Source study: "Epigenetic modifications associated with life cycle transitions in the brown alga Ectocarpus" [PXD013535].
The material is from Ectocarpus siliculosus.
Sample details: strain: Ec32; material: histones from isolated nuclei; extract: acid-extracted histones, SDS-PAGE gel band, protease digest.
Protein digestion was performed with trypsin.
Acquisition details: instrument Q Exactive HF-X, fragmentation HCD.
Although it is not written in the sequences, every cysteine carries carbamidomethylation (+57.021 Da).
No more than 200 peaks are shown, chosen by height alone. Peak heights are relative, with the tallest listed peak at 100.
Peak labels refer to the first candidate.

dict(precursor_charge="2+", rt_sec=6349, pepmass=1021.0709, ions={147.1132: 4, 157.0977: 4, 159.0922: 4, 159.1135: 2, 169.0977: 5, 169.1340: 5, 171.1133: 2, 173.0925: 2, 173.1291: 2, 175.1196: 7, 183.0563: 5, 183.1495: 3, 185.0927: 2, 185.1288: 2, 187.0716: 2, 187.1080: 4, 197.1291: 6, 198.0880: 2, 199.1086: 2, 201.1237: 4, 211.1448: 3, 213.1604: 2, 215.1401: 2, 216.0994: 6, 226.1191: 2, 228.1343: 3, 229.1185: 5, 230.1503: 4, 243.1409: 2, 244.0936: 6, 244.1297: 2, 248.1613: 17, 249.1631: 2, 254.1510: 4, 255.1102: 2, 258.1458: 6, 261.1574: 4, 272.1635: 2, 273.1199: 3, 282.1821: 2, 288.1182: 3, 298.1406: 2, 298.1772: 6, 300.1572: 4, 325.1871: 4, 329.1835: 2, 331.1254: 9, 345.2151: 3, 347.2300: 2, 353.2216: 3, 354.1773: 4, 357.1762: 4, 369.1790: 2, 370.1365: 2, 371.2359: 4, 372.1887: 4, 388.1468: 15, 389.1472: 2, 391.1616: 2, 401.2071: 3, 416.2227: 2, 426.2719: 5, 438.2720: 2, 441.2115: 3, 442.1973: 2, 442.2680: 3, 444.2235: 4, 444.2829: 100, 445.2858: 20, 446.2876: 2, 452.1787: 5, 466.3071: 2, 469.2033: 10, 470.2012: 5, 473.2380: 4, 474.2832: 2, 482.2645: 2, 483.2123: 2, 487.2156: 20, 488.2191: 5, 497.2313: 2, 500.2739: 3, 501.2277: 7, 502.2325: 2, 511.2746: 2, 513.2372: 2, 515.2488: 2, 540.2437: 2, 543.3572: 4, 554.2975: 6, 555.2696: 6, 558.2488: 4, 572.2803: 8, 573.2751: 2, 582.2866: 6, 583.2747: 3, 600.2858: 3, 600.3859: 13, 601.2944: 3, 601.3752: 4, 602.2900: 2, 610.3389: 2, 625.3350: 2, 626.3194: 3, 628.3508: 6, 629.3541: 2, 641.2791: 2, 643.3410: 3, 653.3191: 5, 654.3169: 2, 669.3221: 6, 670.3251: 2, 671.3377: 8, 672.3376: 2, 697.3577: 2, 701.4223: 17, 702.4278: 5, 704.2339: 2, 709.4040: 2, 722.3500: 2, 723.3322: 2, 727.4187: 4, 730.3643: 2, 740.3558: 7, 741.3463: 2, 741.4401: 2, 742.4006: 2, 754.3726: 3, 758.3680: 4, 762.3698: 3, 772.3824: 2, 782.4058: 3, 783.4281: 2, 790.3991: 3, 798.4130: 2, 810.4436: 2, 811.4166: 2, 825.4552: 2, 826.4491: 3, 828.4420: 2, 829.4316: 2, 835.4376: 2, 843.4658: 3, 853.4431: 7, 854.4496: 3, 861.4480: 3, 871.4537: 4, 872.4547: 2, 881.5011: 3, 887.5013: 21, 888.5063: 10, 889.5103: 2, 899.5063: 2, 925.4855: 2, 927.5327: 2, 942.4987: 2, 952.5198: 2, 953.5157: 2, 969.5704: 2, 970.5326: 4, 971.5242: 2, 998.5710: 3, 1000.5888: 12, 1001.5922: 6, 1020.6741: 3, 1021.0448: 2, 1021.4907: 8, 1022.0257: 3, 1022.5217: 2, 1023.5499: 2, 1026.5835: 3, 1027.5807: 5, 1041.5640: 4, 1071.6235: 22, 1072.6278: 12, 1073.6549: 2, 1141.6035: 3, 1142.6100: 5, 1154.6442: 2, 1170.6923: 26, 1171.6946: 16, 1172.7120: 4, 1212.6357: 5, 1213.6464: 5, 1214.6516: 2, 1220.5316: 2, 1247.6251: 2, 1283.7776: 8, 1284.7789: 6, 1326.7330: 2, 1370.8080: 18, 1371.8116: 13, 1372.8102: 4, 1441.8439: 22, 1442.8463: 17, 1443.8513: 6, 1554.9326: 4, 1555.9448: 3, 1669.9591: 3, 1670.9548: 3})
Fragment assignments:
147.1132 y1
248.1613 y2
347.2300 y3
444.2829 y4
543.3572 y5
701.4223 y7
887.5013 y8
1000.5888 y9
1071.6235 y10
1170.6923 y11
1283.7776 y12
1370.8080 y13
1441.8439 y14
1554.9326 y15
1669.9591 y16
899.5063 y17^2+
157.0977 b2
244.1297 b3
372.1887 b4
487.2156 b5
671.3377 b7
758.3680 b8
871.4537 b9
970.5326 b10
1041.5640 b11
1154.6442 b12
230.1503 y2-H2O
426.2719 y4-H2O
226.1191 b3-H2O
354.1773 b4-H2O
469.2033 b5-H2O
582.2866 b6-H2O
583.2747 b6-NH3
740.3558 b8-H2O
741.3463 b8-NH3
853.4431 b9-H2O
952.5198 b10-H2O
1023.5499 b11-H2O
643.3410 a7
843.4658 a9
169.1340 int VP-CO
171.1133 int VA
173.1291 int SI-CO
185.1288 int IA
197.1291 int VP
198.0880 int SQ-H2O
201.1237 int SI
213.1604 int IV
216.0994 int SQ
229.1185 int DI
244.0936 int QD
254.1510 int GVP
255.1102 int GSQ-H2O
258.1458 int TGV
272.1635 int IAS
273.1199 int GSQ
298.1772 int PVT
300.1572 int DIA
331.1254 int SQD
353.2216 int GVPV
357.1762 int QDI
388.1468 int GSQD
444.2235 int WTGV
159.0922 immonium W
249.1631 y2 iso1
389.1472 int GSQD iso1
445.2858 y4 iso1
446.2876 y4 iso2
488.2191 b5 iso1
672.3376 b7 iso1
702.4278 y7 iso1
854.4496 b9-H2O iso1
872.4547 b9 iso1
888.5063 y8 iso1
889.5103 y8 iso2
953.5157 b10-H2O iso1
1001.5922 y9 iso1
1072.6278 y10 iso1
1171.6946 y11 iso1
1284.7789 y12 iso1
1371.8116 y13 iso1
1372.8102 y13 iso2
1442.8463 y14 iso1
1443.8513 y14 iso2
1555.9448 y15 iso1
1670.9548 y16 iso1
Proposed sequence: VGSQDIASIVALWTGVPVTK, probability 99%
Modified residues: none | Elemental formula: C93H153N23O28 | Mass error: +0.8 ppm | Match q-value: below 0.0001 | Protein match: ATP-dependent Clp protease ATP-binding subunit clpA homolog (clpC, D1J7B8) | Residues: 500-519 | Organism: Ectocarpus siliculosus